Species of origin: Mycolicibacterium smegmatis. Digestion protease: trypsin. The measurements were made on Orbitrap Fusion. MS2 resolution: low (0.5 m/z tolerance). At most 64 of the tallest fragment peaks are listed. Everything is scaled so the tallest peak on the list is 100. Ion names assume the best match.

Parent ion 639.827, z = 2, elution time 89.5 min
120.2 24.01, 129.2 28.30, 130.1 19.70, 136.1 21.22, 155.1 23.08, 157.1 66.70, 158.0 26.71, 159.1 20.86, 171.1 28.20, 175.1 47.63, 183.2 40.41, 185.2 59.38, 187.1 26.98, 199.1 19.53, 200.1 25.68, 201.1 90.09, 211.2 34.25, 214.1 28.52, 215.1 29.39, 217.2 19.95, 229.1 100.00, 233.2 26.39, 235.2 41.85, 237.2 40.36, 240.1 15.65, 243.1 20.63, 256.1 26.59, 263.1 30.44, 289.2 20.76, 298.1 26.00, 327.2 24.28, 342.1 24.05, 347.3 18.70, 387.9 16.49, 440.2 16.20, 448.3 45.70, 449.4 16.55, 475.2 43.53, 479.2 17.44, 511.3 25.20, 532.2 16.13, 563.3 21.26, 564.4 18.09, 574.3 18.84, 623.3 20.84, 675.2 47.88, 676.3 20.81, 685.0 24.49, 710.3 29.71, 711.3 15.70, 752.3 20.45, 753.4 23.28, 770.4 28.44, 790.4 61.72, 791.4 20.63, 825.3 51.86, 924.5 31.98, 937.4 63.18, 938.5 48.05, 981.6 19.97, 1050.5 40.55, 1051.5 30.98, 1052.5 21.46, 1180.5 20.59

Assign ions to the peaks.
175.1 [y_1], 289.2 [y_3], 475.2 [y_4], 574.3 [y_5], 675.2 [y_6], 790.4 [y_7], 937.4 [y_8], 1050.5 [y_9], 229.1 [b_2], 342.1 [b_3], 157.1 [y_1-18], 214.1 [y_2-18], 215.1 [y_2-17], 201.1 [a_2], 120.2 [imm(F)], 159.1 [imm(W)], 676.3 [y_6 13C], 791.4 [y_7 13C], 938.5 [y_8 13C], 1051.5 [y_9 13C]

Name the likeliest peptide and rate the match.
VELFDTVWGGR [near certain]

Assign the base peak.
At m/z 229.1 the ion is b_2, which denotes the first 2 residues (VE), charge 1+.

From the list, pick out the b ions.
b2 and b3.

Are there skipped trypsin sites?
Missed cleavages: none.